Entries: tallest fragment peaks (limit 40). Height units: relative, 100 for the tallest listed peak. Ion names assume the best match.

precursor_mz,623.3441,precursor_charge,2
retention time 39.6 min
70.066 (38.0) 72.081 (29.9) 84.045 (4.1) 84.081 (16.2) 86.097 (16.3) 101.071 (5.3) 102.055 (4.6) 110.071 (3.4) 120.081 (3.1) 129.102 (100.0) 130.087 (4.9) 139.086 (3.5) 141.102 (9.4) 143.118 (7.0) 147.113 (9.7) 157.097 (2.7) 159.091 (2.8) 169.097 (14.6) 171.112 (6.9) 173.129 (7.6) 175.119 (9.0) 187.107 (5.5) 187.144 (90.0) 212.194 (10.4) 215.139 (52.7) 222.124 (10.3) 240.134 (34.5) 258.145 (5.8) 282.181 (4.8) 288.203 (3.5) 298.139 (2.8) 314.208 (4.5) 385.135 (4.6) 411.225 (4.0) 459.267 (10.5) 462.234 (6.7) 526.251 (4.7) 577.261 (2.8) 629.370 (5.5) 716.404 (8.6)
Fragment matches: a2 (187.144) | b2 (215.139) | SGI-H2O internal (240.134) | imm(V) (72.081) | imm(L/I) (86.097) | y5 (459.267) | y1 (175.119) | y8 (716.404) | SGI internal (258.145) | y7 (629.370) | imm(E) (102.055) | b3 (314.208) | imm(E-H2O) (84.045)
Rank 1: TIVSESGIGAGVR
Estimated probability: 0.99
Next best: none
Mods: none | Theoretical neutral mass: 1244.6725 Da | Mass error: +0.9 ppm | Share of listed intensity explained: 48% | Bond coverage: 6 of 12 | Protein: Alanine--tRNA ligase (alaS, A0ABM9MYZ5) | Position in protein: 698-710 | Residues the ladder does not order: T1-I2, S4-E5, G7-I8, G9-V12

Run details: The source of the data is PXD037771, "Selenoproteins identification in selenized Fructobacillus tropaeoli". The sample derives from Fructobacillus tropaeoli. Experimental condition: strain: CRL 2034; material: cell-free extract; medium: MRSf; time: 24 h growth; extract: size-exclusion chromatography selenium peak fraction, trypsin digest. Enzyme: trypsin. The instrument in this experiment was Q Exactive HF; ions were fragmented by HCD.